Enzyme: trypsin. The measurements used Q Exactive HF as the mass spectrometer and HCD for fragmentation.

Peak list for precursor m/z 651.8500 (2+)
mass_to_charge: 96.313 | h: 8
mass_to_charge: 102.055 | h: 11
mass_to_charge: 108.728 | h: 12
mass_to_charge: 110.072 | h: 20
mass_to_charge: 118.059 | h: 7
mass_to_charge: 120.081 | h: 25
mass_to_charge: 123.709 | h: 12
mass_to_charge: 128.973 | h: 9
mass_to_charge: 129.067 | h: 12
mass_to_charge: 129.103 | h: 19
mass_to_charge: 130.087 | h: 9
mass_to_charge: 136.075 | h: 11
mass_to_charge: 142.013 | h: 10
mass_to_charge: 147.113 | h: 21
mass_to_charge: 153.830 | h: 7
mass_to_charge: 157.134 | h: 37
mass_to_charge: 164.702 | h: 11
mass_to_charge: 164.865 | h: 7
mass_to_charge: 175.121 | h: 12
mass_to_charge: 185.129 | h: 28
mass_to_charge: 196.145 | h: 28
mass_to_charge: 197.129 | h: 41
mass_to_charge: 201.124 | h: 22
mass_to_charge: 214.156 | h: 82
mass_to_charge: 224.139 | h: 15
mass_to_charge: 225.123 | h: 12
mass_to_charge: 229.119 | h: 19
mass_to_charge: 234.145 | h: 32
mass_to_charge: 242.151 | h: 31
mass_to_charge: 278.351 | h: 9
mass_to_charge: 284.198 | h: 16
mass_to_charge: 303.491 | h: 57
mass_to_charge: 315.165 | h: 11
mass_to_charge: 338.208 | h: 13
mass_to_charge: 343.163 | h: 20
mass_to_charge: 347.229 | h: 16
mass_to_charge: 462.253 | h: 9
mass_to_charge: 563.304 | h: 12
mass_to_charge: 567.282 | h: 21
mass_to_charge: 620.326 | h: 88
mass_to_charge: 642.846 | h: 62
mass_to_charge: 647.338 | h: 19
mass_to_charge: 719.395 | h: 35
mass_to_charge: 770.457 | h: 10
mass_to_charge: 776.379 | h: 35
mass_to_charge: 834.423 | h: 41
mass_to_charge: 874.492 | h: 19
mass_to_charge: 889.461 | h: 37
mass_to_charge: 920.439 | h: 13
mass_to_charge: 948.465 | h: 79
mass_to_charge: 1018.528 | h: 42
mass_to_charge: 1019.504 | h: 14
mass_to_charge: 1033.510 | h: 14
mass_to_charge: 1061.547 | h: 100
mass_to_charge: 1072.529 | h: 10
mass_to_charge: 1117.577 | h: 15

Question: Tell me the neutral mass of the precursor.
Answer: 1301.685 Da [(m/z − 1.00728) × 2].

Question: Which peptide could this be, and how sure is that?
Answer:
1. QILNDVGSELSK [99%]

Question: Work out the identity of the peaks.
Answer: 1061.547 y10 | 620.326 y6 | 214.156 a2 | 948.465 y9 | 642.846 precursor-18^2 | 834.423 y8 | 719.395 y7 | 234.145 y2 | 242.151 b2 | 201.124 internal-LS | 567.282 b5-17 | 147.113 y1 | 343.163 internal-LND | 129.103 y1-18 | 347.229 y3 | 224.139 b2-18 | 338.208 b3-17 | 225.123 b2-17 | 563.304 y5 | 102.055 imm. E | 130.087 y1-17